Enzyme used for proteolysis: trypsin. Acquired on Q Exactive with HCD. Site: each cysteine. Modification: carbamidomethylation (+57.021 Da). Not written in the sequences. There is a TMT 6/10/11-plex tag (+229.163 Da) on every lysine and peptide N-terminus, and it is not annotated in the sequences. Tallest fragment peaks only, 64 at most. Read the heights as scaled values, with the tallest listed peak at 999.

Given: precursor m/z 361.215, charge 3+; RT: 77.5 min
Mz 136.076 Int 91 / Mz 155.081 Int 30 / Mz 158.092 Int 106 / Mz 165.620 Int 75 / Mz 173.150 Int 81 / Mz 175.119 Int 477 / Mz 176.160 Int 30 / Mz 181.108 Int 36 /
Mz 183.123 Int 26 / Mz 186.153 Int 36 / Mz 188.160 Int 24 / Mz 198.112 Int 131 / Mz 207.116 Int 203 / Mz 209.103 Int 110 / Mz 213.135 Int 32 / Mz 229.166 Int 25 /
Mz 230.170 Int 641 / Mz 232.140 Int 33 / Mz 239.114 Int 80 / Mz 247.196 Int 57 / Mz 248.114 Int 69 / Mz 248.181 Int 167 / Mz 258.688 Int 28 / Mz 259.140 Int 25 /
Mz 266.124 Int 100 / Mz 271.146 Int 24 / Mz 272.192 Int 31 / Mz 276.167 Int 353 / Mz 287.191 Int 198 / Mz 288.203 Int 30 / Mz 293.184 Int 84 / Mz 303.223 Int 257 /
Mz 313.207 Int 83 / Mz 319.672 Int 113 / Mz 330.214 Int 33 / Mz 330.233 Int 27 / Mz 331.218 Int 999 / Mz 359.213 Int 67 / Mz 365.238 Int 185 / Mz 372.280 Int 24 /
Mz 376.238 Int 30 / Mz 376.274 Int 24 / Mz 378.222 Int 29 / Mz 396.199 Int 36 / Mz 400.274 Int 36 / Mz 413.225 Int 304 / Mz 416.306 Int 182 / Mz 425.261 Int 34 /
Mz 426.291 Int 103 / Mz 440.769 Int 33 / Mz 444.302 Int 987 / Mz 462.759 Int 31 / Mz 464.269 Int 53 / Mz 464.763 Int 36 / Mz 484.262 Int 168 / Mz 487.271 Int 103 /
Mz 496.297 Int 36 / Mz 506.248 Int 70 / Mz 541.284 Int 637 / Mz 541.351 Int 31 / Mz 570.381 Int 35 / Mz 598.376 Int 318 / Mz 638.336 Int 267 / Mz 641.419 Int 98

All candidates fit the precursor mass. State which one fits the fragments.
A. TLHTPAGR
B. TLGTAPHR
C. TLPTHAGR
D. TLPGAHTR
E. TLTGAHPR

D, which is TLPGAHTR.

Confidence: confident, 99%
Peaks accounted for: b1 = 331.218, b2 = 444.302, tag ion = 230.170, y5 = 541.284, y1 = 175.119, y2 = 276.167, b4 = 598.376, y3 = 413.225, y6 = 638.336, a1 = 303.223, y3(2+) = 207.116, a2 = 416.306, y4 = 484.262, y3-H2O(2+) = 198.112, y6(2+) = 319.672, internal AH = 209.103, y1-NH3 = 158.092, b2-H2O = 426.291, internal GAH = 266.124, internal HT = 239.114, internal AH-CO = 181.108, y3-NH3 = 396.199, a4 = 570.381, b3 = 541.351, internal PG = 155.081, y2-NH3 = 259.140, y5(2+) = 271.146